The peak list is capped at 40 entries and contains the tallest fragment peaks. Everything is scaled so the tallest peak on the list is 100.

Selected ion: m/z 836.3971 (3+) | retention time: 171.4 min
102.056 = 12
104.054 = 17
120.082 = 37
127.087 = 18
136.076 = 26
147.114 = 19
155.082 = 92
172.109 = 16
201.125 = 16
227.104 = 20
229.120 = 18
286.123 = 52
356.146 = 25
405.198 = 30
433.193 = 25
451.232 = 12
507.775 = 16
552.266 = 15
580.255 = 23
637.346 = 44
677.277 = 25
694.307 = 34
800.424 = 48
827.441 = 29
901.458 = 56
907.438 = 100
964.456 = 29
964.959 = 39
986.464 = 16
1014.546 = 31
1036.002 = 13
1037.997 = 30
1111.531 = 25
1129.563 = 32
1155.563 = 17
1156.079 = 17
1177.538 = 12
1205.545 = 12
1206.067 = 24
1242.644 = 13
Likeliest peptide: PGMFFNPEESELDLTYGNRYK
ID confidence: near certain, 99%
Not ruled out: none
PTMs: none | Calculated monoisotopic mass: 2506.1475 Da | Mass error: +8.8 ppm | Intensity explained: 79% | Bonds covered: 11 of 20 | Source protein: Glucose-6-phosphate 1-dehydrogenase (G6PD, P11413) | Protein positions: 409-429 | Species: Homo sapiens | Measured neutral mass: 2506.169 Da | Residues whose order the peaks leave open: P1-G2, P7-E11, T15-Y16, G17-Y20
Assignments:
102.056 = 12 imm. E
104.054 = 17 imm. M
120.082 = 37 imm. F
127.087 = 18 a2
136.076 = 26 imm. Y
147.114 = 19 y1
155.082 = 92 b2
172.109 = 16 none
201.125 = 16 int(LD-CO)
227.104 = 20 int(PE)
229.120 = 18 int(LD)
286.123 = 52 b3
356.146 = 25 int(PEE)
405.198 = 30 a4
433.193 = 25 b4
451.232 = 12 y7 2+
507.775 = 16 y8 2+
552.266 = 15 none
580.255 = 23 none
637.346 = 44 y5
677.277 = 25 b6-NH3
694.307 = 34 b6
800.424 = 48 none
827.441 = 29 none
901.458 = 56 y7
907.438 = 100 y15 2+
964.456 = 29 y16 2+
964.959 = 39 y16 2+ 13C
986.464 = 16 none
1014.546 = 31 y8
1036.002 = 13 none
1037.997 = 30 y17 2+
1111.531 = 25 y18 2+
1129.563 = 32 y9
1155.563 = 17 none
1156.079 = 17 none
1177.538 = 12 none
1205.545 = 12 none
1206.067 = 24 none
1242.644 = 13 y10

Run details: Biological source: Homo sapiens. The proteins underwent trypsin digestion. The method of fragmentation was HCD.